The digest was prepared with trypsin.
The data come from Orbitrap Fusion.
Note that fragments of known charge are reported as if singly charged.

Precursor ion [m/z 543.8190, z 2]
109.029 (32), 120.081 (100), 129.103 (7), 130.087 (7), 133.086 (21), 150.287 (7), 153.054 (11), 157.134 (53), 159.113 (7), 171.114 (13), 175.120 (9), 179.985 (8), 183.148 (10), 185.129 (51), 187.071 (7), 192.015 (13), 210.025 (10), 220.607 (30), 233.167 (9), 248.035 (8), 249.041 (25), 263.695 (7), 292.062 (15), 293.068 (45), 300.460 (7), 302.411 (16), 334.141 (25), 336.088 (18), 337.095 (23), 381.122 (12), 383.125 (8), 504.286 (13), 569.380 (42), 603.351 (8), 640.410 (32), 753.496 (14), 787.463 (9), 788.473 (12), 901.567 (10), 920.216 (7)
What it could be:
1. ADFLAPLALR (0.99)
Modifications: none | Formula: C51H83N13O13 | Theoretical neutral mass: 1085.6233 Da | Mass error: +0.1 ppm | Share of listed intensity explained: 30% | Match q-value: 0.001
Identified fragments:
120.08: immonium F
175.12: y1
187.07: b2
334.14: b3
569.38: y5
640.41: y6
753.50: y7